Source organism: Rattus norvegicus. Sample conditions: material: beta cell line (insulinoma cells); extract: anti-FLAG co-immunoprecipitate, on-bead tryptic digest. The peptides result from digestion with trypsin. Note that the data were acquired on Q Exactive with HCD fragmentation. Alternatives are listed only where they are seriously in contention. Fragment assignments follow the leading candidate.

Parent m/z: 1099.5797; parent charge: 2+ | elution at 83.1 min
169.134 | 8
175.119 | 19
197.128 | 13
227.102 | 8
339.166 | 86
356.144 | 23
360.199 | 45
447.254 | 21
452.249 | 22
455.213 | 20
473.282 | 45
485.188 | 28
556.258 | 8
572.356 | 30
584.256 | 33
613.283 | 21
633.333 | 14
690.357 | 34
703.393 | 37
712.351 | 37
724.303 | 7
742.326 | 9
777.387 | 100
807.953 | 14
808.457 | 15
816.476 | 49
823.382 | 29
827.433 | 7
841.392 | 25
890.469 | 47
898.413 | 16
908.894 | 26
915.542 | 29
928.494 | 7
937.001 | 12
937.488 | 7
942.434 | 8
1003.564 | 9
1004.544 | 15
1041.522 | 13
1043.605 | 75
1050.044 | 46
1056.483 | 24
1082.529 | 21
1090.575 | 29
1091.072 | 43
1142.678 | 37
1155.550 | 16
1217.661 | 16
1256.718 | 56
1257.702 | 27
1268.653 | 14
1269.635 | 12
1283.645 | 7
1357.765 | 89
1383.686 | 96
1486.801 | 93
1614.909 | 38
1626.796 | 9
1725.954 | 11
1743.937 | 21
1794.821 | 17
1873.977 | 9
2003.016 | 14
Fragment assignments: 1486.80 y14, 1357.77 y13, 1043.61 y10, 1256.72 y12, 816.48 y8, 1050.04 y19++, 360.20 y4, 473.28 y5, 1091.07 parent-NH3++, 1614.91 y15, 703.39 y7, 1142.68 y11, 712.35 b6, 584.26 b5, 572.36 y6, 823.38 b7-H2O, 915.54 y9, 1090.58 parent-H2O++, 485.19 internal PEEE, 841.39 b7, 1056.48 b9, 356.14 internal PEE, 1743.94 y16, 613.28 internal PEEEK, 455.21 b4, 175.12 y1, 1155.55 b10, 808.46 y15++ M+1, 807.95 y15++, 1041.52 y19-NH3++, 197.13 b2, 937.00 y17++, 742.33 internal PEEEKE, 1626.80 b14, 227.10 internal PE, 556.26 a5, 942.43 b8, 169.13 a2, 928.49 y17-NH3++
Best candidate: VPEEEKETNVQVLMVLGAGR
Certainty: 0.99
Modified residues: none | Elemental formula: C94H160N26O32S | Calculated monoisotopic mass: 2197.1413 Da | Explained intensity: 64% | Backbone bonds with an ion: 17 of 19 | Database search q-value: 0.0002 | Precursor neutral mass: 2197.145 Da | Order not fixed by the main ion series: G17-G19